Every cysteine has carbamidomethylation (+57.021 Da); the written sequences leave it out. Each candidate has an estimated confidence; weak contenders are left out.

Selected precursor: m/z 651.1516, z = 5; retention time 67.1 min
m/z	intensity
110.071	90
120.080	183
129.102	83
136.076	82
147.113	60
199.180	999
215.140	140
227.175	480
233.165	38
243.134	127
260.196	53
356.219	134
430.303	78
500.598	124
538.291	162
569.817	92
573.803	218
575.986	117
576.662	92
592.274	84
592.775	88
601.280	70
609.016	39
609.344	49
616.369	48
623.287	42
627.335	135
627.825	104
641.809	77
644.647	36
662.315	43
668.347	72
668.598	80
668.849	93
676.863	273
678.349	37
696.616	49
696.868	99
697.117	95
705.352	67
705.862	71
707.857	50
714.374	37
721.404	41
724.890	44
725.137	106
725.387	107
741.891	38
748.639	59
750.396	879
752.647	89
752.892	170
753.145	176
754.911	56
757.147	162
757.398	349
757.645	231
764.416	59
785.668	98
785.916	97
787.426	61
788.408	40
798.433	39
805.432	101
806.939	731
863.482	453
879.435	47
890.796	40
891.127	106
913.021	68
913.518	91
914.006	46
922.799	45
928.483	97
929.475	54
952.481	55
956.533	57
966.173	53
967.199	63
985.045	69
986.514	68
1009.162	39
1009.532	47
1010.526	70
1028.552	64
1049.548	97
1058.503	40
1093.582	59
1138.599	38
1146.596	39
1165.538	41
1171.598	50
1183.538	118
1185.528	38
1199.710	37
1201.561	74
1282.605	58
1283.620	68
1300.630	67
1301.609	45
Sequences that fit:
1) LLELLGHYQESGSVIIFVDKQEHADGLLK (confidence 0.99)
Calculated monoisotopic mass: 3250.7238 Da | Intensity explained: 59% | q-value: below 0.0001 | Taxon: Homo sapiens | Observed mass: 3250.722 Da | Order not fixed by the main ion series: G6-E10, Q21-H23, A24-D25, G26-L27
Matched peaks: 110.07 imm. H, 120.08 imm. F, 129.10 y1-H2O, 136.08 imm. Y, 147.11 y1, 199.18 a2, 215.14 int. LE-CO, 227.18 b2, 243.13 int. LE, 260.20 y2, 356.22 b3, 430.30 y4, 500.60 y13 3+, 538.29 y14 3+, 569.82 y10 2+, 575.99 y15 3+, 609.02 y16 3+, 616.37 y6, 627.34 y11 2+, 668.35 y12-NH3 2+, 668.85 y12-NH3 2+ isotope, 676.86 y12 2+, 705.35 b13-H2O 2+, 705.86 b13-NH3 2+, 714.37 b13 2+, 741.89 y13-NH3 2+, 750.40 y13 2+, 798.43 y14-NH3 2+, 806.94 y14 2+, 863.48 y15 2+, 890.80 y24 3+, 891.13 y24 3+ isotope, 913.02 y16 2+, 913.52 y16 2+ isotope, 928.48 y25 3+, 956.53 y17 2+, 966.17 y26 3+, 985.05 y18 2+, 1010.53 y9, 1028.55 y19 2+

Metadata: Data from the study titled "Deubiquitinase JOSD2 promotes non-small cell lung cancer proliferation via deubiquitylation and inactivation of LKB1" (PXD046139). The sample under study is from Homo sapiens. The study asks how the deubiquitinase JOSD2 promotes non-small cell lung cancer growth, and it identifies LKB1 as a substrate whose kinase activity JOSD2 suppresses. Conditions of this sample: material: cell lysate affinity pull-down. The digest was prepared with trypsin. The fragmentation method was HCD, and the measurements were made on Q Exactive Plus.